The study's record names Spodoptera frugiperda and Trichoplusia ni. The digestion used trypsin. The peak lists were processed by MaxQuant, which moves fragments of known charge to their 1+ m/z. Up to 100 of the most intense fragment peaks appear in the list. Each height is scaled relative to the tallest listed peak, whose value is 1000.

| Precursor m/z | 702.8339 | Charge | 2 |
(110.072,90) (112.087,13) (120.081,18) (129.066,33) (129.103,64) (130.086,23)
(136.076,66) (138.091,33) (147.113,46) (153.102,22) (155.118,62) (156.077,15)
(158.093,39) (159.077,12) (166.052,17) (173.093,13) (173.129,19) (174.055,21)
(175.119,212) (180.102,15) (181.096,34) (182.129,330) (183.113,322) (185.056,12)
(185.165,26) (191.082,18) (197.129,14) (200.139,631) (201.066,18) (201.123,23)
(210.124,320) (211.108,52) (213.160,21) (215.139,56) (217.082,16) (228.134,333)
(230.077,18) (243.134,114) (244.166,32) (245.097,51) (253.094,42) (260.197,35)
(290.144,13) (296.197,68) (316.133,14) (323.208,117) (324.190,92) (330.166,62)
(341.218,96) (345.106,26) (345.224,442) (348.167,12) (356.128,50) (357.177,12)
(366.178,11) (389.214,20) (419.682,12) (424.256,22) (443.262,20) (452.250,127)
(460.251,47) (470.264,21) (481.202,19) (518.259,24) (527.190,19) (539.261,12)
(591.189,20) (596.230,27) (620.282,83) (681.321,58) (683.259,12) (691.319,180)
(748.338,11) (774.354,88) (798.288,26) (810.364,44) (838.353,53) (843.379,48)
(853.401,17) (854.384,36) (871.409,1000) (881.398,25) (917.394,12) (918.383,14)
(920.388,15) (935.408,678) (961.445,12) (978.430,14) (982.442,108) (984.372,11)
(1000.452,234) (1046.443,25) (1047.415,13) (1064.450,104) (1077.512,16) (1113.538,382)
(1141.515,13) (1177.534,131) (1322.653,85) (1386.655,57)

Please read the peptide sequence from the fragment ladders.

The 2+ precursor ion, m/z 702.8339, has neutral mass 1403.653 Da.

Series: y; read from: C-terminus; start: water plus a proton (19.018):
y1 175.119: +156.101 = R
y3 345.224: +170.105 = a mass that would fit A + V, or G + L/I
y4 460.251: +115.027 = D
y5 620.282: +160.031 = C(+57.02)
y6 691.319: +71.037 = A
y7 838.353: +147.034 = M(+15.99)
y8 935.408: +97.055 = P
y9 1064.450: +129.042 = E
y10 1177.534: +113.084 = L/I
Step from the final y ion to the whole peptide (MH+): 227.13 = a mass that would fit A + R, or L/I + N, or Q + V

The b-ion series, read from the N-terminus, with a start of 1.007 (one proton):
b2 228.134: +227.127 = a mass that would fit A + R, or L/I + N, or Q + V
b3 341.218: +113.084 = L/I
b4 470.264: +129.046 = E

From these steps alone: [227.127]LEPM(+15.99)AC(+57.02)D[170.105]R. L = Leu or Ile.

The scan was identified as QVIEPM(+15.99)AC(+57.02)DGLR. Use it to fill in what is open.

The gap of 227.127 is QV, calculated 227.127.
The gap of 170.105 is GL, calculated 170.106.
Calculated mass 1403.654 Da; observed 1403.653 Da.

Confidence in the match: confident
Fragment matches:
y1 175.119
y3 345.224
y4 460.251
y5 620.282
y6 691.319
y7 838.353
y7^2 419.682
y8 935.408
y9 1064.450
y10 1177.534
b2 228.134
b3 341.218
b4 470.264
y1-NH3 158.093
y7-CH4SO 774.354
y8-CH4SO 871.409
y8-H2O 917.394
y8-NH3 918.383
y9-CH4SO 1000.452
y9-H2O 1046.443
y9-NH3 1047.415
y10-CH4SO 1113.538
b2-H2O 210.124
b2-NH3 211.108
b3-H2O 323.208
b3-NH3 324.190
b4-H2O 452.250
a2 200.139
internal VI-CO 185.165
internal VI 213.160
internal IE-CO 215.139
internal IE 243.134
internal PM(+15.99) 245.097
internal PM(+15.99)A 316.133
internal PM(+15.99)AC(+57.02)D 591.189
immonium R-NH3 112.087